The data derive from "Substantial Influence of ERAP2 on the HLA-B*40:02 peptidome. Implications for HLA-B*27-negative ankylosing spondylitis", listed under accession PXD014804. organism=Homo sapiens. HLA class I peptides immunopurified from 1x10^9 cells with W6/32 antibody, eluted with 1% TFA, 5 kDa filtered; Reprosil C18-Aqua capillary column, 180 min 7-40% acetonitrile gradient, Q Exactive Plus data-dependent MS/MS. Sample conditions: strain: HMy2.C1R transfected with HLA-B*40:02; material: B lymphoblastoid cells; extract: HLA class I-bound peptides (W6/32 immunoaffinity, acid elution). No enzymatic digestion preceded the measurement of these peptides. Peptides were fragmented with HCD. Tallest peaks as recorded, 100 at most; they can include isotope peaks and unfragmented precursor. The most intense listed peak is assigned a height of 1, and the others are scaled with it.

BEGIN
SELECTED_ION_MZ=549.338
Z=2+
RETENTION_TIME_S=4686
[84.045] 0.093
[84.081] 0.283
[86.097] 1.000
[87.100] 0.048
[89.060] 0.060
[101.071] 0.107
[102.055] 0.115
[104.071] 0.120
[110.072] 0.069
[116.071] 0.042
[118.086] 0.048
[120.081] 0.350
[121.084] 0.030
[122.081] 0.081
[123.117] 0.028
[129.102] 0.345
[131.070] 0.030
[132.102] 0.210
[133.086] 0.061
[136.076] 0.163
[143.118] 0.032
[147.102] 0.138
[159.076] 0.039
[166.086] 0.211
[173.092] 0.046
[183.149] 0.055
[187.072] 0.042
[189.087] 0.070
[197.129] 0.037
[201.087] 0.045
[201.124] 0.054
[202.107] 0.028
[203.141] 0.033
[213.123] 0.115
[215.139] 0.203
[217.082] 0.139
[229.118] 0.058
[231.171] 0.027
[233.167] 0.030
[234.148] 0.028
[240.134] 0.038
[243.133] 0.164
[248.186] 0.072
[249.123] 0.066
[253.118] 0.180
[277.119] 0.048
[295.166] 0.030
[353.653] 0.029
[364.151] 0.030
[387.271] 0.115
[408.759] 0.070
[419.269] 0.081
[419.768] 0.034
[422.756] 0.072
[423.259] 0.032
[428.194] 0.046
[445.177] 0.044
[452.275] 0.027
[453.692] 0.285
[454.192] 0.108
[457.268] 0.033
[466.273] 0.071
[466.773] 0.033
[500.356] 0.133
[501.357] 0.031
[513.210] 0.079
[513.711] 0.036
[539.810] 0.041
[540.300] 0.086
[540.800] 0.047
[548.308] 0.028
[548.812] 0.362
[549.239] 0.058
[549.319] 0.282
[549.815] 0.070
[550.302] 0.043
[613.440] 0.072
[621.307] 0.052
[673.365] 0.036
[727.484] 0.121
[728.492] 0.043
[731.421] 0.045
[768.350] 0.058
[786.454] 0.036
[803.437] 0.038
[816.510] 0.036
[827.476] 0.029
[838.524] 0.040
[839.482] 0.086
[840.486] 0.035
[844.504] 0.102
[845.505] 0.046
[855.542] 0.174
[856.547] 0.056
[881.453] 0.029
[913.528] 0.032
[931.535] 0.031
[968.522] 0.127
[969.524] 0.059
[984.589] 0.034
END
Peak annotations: y1 +I 132.102 | y2 +V 231.171 | y3 +R 387.271 | y4 +I 500.356 | y5 +L 613.440 | y6 +N 727.484 | y7 +Q 855.542 | y8 +E 984.589 | b2 +LE 243.133 | a2 215.139 | imm E-18 84.045 | imm L/I 86.097 | imm Q 101.071 | imm E 102.055 | imm L/I 13C 87.100 | y4 13C 501.357 | y6 13C 728.492 | y7 13C 856.547
Sequence: LEQNLIRVI
Match confidence: 99%
Other contenders: none close
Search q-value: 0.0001 | Protein match: 26S proteasome non-ATPase regulatory subunit 11 (PSMD11, O00231) | Position in protein: 331-339 | Organism: Homo sapiens | Measured neutral mass: 1096.661 Da